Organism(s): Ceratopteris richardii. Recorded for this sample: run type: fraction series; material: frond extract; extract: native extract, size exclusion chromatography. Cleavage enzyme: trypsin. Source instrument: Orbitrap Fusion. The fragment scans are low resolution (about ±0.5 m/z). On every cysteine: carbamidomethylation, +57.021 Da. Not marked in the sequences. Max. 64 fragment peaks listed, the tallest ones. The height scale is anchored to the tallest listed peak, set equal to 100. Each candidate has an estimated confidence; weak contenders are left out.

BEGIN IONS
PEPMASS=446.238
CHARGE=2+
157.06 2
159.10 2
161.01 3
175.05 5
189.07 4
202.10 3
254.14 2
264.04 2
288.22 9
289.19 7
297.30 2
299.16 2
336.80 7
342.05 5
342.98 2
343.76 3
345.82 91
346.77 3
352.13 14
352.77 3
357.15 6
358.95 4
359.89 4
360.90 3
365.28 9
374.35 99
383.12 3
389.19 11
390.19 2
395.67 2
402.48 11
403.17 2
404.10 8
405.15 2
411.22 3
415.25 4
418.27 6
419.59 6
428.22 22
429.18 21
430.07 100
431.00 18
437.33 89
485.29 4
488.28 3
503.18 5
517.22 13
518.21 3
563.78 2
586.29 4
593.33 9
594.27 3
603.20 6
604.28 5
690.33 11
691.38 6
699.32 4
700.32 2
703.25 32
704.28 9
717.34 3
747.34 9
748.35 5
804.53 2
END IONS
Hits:
1. SGGPFGTIR (confidence 99%)
Mods: none; Molecular formula: C39H62N12O12; Explained intensity: 54%; Cleavages seen: 6 of 8; Measured neutral mass: 890.461 Da
Fragment assignments: 374.35 (y7^2); 345.82 (y6^2); 437.33 (precursor-18^2); 428.22 (y4-18 or b5-18); 690.33 (y6); 389.19 (y3); 288.22 (y2); 747.34 (y7); 365.28 (y7-18^2); 593.33 (y5); 691.38 (y6 M+1); 175.05 (y1); 503.18 (b6); 748.35 (y7 M+1); 699.32 (b8-18); 586.29 (b7-18); 717.34 (b8); 594.27 (y5 M+1); 202.10 (b3); 390.19 (y3 M+1); 157.06 (y1-18)